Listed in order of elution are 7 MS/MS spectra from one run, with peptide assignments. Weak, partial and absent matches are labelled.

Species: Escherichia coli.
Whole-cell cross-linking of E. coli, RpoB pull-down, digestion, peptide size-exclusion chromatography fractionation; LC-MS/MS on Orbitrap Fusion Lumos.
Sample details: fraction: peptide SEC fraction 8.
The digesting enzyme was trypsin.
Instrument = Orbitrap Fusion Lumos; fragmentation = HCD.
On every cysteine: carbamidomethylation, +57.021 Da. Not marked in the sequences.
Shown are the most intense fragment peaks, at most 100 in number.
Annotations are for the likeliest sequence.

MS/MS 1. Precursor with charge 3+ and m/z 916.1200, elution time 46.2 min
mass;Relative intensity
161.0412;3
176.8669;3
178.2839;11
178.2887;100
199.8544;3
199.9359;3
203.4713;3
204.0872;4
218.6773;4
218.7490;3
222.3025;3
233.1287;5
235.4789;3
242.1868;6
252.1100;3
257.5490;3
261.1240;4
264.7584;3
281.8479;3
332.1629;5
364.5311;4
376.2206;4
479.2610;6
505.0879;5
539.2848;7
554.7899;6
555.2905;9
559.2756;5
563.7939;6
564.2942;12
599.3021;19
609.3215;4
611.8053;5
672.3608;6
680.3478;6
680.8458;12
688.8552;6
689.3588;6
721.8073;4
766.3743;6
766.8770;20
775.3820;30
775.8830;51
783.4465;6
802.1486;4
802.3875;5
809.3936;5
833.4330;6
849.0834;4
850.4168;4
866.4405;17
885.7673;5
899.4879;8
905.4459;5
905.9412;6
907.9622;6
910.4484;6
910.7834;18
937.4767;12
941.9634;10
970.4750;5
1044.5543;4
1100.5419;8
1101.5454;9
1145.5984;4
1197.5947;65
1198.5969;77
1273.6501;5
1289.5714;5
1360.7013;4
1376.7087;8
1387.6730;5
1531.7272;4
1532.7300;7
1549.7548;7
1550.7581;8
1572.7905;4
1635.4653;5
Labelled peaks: 233.1287 is int(PY-CO) | 252.1100 is b(2) | 261.1240 is int(PY) | 332.1629 is int(PYA) | 376.2206 is y(4) | 539.2848 is y(5) | 559.2756 is b(5) | 563.7939 is b(11)-H2O++ | 599.3021 is y(12)++ | 672.3608 is b(6) | 680.3478 is b(14)++ | 775.3820 is b(15)++ | 775.8830 is b(15)++ iso1 | 866.4405 is y(9) | 899.4879 is b(8) | 905.4459 is b(17)++ | 905.9412 is b(17)++ iso1 | 910.4484 is parent-NH3+++ | 910.7834 is parent-NH3+++ iso1 | 937.4767 is y(10) | 1100.5419 is y(11) | 1101.5454 is y(11) iso1 | 1197.5947 is y(12) | 1198.5969 is b(12)-NH3 | 1387.6730 is y(13) | 1531.7272 is y(15) | 1532.7300 is b(15)-NH3 | 1549.7548 is b(15) | 1550.7581 is b(15) iso1
Peptide: NHGHIINIGSTAGSW[Trp->Kynurenin]PYAGGNVYGATK (confidence 0.40)

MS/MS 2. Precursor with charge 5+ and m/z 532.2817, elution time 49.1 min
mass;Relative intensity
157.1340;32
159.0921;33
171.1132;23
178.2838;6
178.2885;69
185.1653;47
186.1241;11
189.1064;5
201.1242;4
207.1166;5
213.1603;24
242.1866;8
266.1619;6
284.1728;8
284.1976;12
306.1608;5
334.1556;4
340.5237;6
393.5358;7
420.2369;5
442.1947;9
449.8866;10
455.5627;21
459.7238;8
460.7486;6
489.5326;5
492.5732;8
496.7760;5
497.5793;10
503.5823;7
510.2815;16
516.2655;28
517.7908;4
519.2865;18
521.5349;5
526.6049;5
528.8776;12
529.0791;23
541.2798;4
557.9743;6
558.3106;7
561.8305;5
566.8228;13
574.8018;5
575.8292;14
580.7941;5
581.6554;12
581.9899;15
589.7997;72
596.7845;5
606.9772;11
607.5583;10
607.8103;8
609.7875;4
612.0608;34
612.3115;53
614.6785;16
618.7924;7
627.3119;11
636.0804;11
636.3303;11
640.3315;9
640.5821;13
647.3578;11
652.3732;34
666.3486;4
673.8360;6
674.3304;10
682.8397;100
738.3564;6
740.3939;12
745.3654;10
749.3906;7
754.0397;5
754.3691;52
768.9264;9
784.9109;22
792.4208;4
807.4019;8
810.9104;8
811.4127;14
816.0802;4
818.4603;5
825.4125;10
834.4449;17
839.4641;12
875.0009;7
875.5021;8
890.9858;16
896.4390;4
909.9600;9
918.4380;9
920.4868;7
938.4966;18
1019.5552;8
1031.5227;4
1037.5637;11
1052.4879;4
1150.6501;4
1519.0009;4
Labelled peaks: 159.0921 is imm. W | 171.1132 is int(LG) | 185.1653 is a(2) | 186.1241 is int(GK) | 201.1242 is int(LS) | 213.1603 is b(2) | 242.1866 is a(3) | 266.1619 is y(2)-H2O | 284.1728 is y(2) | 306.1608 is int(WF-CO) | 334.1556 is int(WF) | 393.5358 is y(9)+++ | 420.2369 is b(8)++ | 442.1947 is int(PQTD) | 455.5627 is y(10)+++ | 459.7238 is y(7)++ | 510.2815 is b(10)-H2O++ | 516.2655 is y(8)++ | 519.2865 is b(10)++ | 528.8776 is parent-NH3^5 | 529.0791 is parent-NH3^5 iso1 | 566.8228 is b(11)-H2O++ | 575.8292 is b(11)++ | 580.7941 is y(9)-H2O++ | 589.7997 is y(9)++ | 606.9772 is y(14)+++ | 647.3578 is b(12)++ | 673.8360 is y(10)-H2O++ | 674.3304 is y(10)-NH3++ | 682.8397 is y(10)++ | 740.3939 is b(13)++ | 745.3654 is y(11)-H2O++ | 754.0397 is y(18)+++ | 754.3691 is y(11)++ | 810.9104 is y(12)++ | 811.4127 is y(12)++ iso1 | 839.4641 is b(8) | 909.9600 is y(14)++ | 918.4380 is y(7) | 1019.5552 is b(10)-H2O | 1031.5227 is y(8) | 1037.5637 is b(10) | 1150.6501 is b(11)
Peptide: VLGKPQTDPTLE[Methyl]WFLSHCHIHK (confidence 0.40)

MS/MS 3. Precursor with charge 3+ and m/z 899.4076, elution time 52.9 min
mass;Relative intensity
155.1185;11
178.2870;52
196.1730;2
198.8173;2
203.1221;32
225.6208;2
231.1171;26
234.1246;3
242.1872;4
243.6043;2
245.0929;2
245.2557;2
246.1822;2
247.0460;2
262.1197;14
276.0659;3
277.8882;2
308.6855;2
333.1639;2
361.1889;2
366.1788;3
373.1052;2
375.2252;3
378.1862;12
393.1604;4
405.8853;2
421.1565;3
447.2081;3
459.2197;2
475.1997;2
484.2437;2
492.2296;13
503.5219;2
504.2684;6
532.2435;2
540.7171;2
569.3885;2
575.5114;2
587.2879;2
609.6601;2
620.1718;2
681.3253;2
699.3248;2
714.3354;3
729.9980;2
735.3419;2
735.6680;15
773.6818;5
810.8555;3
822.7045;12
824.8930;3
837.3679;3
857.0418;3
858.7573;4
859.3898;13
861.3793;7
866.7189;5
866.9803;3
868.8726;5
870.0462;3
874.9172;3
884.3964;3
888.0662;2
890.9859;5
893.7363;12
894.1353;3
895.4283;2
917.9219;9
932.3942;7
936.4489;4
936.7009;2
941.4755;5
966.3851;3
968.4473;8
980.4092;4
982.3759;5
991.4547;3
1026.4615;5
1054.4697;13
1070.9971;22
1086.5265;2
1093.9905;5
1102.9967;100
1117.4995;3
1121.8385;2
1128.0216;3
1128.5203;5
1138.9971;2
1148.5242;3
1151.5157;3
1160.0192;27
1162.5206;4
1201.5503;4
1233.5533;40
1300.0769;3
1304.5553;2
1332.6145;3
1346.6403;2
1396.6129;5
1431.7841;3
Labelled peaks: 203.1221 is a(2) | 231.1171 is b(2) | 234.1246 is int(FN-CO) | 246.1822 is y(2) | 262.1197 is int(FN) | 375.2252 is y(3) | 378.1862 is b(3) | 393.1604 is int(MFN) | 475.1997 is b(4)-NH3 | 484.2437 is int(PGDTI) | 492.2296 is b(4) | 504.2684 is y(4) | 773.6818 is y(20)+++ | 810.8555 is y(13)++ | 822.7045 is y(21)+++ | 861.3793 is y(14)++ | 893.7363 is parent-NH3+++ | 917.9219 is y(15)++ | 936.4489 is y(16)-CH4SO++ | 968.4473 is y(16)++ | 1054.4697 is y(18)++ | 1070.9971 is y(19)-CH4SO++ | 1093.9905 is y(19)-H2O++ | 1102.9967 is y(19)++ | 1128.0216 is y(20)-CH4SO++ | 1128.5203 is y(20)-CH4SO++ iso1 | 1151.5157 is y(20)-NH3++ | 1160.0192 is y(20)++ | 1201.5503 is y(21)-CH4SO++ | 1233.5533 is y(21)++ | 1332.6145 is y(11)-CH4SO | 1396.6129 is y(11)
Peptide: VMFNPGDTITSHDGW[Dioxidation]QM[Oxidation]QVEEVK (confidence 0.80)

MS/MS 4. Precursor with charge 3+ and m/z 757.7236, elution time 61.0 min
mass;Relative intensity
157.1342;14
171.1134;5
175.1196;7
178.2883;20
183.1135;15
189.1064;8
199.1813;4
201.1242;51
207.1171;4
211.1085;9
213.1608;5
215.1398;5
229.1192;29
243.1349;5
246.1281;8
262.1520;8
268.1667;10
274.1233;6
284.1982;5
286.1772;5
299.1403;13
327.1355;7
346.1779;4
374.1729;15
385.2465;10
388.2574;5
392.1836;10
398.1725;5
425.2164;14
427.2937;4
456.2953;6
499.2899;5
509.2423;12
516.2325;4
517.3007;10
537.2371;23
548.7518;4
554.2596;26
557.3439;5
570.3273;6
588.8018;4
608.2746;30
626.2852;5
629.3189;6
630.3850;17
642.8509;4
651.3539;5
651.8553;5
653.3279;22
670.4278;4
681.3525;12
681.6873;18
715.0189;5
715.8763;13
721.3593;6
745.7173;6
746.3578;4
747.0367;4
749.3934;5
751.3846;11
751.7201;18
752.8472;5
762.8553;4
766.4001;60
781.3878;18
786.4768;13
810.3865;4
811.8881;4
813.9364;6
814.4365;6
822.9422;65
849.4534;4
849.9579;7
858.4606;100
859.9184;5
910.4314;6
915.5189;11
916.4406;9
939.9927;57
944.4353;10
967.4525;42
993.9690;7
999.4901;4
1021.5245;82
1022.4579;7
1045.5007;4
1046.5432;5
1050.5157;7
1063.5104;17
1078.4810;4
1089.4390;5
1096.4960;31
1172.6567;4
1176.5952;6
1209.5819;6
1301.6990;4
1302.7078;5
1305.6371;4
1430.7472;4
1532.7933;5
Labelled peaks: 201.1242 is a(2) | 211.1085 is b(2)-H2O | 213.1608 is int(VL) | 215.1398 is int(LT) | 229.1192 is b(2) | 243.1349 is int(LE) | 268.1667 is int(ALT-H2O) | 286.1772 is int(ALT) | 299.1403 is int(YY-CO) | 327.1355 is int(YY) | 374.1729 is b(3)-H2O | 388.2574 is y(3) | 392.1836 is b(3) | 398.1725 is int(YYA) | 499.2899 is y(4)-H2O | 516.2325 is int(EEEK) | 517.3007 is y(4) | 537.2371 is b(4)-H2O | 608.2746 is b(5)-H2O | 626.2852 is b(5) | 630.3850 is y(5) | 651.3539 is y(11)++ | 651.8553 is y(11)++ iso1 | 681.3525 is y(17)+++ | 681.6873 is y(17)+++ iso1 | 715.8763 is y(12)++ | 721.3593 is b(6)-H2O | 751.3846 is parent-H2O+++ | 751.7201 is parent-NH3+++ | 766.4001 is y(13)++ | 786.4768 is y(7) | 811.8881 is b(14)-H2O++ | 813.9364 is y(14)-H2O++ | 814.4365 is y(14)-NH3++ | 822.9422 is y(14)++ | 849.4534 is y(15)-H2O++ | 849.9579 is y(15)-H2O++ iso1 | 858.4606 is y(15)++ | 915.5189 is y(8) | 939.9927 is y(16)++ | 1021.5245 is y(17)++ | 1172.6567 is y(10) | 1301.6990 is y(11) | 1302.7078 is y(11) iso1 | 1430.7472 is y(12)
Peptide: EVYYALTEEEKEGVLEQLK selected as M+1 (confidence 0.99)

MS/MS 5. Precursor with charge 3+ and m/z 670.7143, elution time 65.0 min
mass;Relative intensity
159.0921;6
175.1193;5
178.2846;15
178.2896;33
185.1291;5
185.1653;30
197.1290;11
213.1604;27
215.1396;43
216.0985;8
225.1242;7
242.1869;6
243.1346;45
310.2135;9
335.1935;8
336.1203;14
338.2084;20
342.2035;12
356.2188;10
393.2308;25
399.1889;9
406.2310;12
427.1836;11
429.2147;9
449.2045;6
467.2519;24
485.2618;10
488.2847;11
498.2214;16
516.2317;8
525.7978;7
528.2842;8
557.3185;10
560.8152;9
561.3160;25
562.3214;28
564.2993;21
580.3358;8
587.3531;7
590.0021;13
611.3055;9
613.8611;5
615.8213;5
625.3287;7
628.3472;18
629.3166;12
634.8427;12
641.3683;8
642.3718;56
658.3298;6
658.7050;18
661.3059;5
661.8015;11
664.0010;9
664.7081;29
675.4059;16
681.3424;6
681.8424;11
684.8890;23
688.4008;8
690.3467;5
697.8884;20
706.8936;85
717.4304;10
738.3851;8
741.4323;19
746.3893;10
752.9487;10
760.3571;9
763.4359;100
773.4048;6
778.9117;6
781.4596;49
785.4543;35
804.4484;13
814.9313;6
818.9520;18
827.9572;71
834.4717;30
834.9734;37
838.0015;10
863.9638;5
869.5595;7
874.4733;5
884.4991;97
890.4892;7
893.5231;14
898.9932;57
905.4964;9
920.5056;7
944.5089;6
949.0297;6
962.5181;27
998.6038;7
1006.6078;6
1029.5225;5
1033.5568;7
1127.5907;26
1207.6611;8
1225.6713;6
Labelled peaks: 159.0921 is imm. W | 185.1653 is a(2) | 213.1604 is b(2) | 242.1869 is y(2)-H2O | 342.2035 is b(3) | 528.2842 is b(4) | 564.2993 is y(11)++ | 628.3472 is y(12)++ | 641.3683 is b(5) | 642.3718 is b(5) iso1 | 664.7081 is parent-NH3+++ | 684.8890 is y(13)++ | 741.4323 is y(14)++ | 746.3893 is y(7) | 834.4717 is y(15)++ | 834.9734 is y(15)++ iso1 | 898.9932 is y(16)++ | 1127.5907 is y(11)
Peptide: IVEWLLKPGNLSCAPAIK selected as M+1 (confidence 0.85)

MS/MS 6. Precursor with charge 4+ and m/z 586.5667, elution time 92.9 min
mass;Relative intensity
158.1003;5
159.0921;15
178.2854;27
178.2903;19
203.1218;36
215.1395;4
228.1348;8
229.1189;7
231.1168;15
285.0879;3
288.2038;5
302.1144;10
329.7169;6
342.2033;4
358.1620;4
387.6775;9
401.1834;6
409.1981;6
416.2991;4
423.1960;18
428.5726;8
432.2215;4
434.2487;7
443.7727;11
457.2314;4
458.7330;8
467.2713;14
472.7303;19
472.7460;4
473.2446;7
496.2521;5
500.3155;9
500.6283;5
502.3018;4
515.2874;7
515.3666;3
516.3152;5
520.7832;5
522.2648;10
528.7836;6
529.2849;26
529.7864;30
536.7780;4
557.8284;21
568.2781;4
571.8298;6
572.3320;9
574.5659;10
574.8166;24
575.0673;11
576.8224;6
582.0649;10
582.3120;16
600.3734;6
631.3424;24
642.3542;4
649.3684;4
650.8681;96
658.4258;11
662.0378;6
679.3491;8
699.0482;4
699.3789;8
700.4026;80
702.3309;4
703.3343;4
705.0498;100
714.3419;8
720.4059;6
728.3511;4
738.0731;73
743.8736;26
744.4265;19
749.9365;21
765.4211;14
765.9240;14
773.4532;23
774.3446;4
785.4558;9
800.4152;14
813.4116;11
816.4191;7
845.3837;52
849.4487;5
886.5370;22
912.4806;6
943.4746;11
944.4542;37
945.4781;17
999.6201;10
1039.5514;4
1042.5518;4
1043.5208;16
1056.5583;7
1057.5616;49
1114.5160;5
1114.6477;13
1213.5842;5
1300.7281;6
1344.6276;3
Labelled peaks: no ion series assigned
Peptide: no reliable match

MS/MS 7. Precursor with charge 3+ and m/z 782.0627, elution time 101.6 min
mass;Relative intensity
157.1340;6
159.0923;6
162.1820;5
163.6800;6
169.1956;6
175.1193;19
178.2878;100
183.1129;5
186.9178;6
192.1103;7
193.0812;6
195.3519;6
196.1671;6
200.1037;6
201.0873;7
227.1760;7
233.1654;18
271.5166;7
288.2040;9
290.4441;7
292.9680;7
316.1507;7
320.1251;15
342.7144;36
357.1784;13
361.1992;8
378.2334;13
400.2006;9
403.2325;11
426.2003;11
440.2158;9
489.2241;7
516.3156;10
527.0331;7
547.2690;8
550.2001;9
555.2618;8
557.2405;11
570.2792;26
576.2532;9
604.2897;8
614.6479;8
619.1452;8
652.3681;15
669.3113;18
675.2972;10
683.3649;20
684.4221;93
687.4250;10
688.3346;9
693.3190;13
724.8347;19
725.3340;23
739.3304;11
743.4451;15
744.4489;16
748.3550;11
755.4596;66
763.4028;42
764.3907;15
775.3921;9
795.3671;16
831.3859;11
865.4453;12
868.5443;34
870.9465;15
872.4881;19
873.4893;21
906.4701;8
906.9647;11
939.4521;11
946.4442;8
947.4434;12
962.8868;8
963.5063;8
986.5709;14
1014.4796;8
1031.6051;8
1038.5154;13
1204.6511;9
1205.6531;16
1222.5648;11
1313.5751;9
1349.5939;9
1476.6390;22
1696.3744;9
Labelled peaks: 159.0923 is imm. W | 175.1193 is y(1) | 233.1654 is a(2) | 316.1507 is int(LSD) | 342.7144 is y(5)++ | 361.1992 is y(2) | 378.2334 is y(6)++ | 684.4221 is y(5) | 739.3304 is b(6) | 755.4596 is y(6) | 868.5443 is y(7) | 939.4521 is b(8) | 1031.6051 is y(8) | 1038.5154 is b(9) | 1313.5751 is b(11) | 1476.6390 is b(12)
Peptide: FLSDEFSLVDCYLAPLLWR (confidence 0.99)